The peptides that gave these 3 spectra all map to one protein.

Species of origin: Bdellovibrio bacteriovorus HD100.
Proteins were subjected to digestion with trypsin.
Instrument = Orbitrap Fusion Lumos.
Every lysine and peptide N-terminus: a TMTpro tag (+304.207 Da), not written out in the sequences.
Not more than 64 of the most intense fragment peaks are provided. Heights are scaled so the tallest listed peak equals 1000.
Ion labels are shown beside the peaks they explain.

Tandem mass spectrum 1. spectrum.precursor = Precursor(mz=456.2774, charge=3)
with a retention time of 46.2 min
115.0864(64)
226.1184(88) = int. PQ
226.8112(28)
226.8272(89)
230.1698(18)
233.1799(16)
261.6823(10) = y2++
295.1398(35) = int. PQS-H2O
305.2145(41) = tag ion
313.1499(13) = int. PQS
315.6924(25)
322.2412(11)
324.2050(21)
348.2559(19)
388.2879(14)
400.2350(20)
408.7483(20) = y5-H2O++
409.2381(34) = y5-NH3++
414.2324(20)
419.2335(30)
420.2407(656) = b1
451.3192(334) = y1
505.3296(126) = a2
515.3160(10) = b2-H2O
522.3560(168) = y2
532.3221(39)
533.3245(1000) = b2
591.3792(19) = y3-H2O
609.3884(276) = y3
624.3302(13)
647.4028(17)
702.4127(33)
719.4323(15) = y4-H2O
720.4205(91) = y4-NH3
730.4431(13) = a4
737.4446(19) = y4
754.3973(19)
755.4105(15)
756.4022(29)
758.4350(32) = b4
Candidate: DLPQSAK (very strong, 99%)

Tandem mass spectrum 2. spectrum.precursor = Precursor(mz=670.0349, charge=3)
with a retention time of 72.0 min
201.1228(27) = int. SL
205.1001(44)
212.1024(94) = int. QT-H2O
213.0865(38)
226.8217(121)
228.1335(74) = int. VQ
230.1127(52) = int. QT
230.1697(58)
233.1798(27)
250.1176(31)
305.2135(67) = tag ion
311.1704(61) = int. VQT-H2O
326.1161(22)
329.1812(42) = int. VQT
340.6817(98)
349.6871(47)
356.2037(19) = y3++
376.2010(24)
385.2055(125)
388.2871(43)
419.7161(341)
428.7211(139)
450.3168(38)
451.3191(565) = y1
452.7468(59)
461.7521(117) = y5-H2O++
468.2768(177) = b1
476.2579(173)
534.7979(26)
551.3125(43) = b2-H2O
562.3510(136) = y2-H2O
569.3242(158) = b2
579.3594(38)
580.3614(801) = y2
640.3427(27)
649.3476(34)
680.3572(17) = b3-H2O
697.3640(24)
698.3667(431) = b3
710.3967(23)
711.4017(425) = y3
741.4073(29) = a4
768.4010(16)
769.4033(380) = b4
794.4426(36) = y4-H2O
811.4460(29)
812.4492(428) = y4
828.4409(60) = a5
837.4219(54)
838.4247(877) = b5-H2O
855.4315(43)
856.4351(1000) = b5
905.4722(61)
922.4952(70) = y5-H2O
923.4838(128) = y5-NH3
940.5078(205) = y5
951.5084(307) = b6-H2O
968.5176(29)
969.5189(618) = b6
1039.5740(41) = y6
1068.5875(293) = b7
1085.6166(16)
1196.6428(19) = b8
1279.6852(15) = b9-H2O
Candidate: YTEASLVQTMEK (very strong, 99%)

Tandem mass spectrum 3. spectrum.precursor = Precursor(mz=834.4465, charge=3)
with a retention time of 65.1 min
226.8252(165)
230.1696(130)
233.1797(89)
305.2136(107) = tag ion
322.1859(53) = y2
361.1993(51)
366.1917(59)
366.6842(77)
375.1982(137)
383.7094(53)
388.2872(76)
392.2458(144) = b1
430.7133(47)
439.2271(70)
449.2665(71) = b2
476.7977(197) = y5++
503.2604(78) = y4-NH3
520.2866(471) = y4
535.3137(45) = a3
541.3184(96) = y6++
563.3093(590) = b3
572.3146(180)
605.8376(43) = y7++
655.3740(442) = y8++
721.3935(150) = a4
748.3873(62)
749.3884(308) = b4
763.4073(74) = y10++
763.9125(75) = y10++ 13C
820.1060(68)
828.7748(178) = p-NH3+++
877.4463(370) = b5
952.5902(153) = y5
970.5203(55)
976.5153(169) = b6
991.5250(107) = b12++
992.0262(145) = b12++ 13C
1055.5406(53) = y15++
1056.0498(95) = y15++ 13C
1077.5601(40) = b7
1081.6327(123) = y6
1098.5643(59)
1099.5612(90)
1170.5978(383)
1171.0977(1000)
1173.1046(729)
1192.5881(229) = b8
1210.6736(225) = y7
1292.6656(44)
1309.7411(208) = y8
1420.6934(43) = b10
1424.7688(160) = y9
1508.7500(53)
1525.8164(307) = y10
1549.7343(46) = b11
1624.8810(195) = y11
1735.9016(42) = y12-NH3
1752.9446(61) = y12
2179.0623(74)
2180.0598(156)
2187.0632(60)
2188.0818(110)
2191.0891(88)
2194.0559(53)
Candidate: SGNWQVTDVEEKPTFR (very strong, 99%)

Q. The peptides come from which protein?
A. DNA topoisomerase 1 (topA, Q6MP96).

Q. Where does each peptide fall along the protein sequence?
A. DLPQSAK (44-50), SGNWQVTDVEEKPTFR (273-288), YTEASLVQTMEK (495-506).

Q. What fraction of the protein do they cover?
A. covered=35; length=909 residues; coverage=4%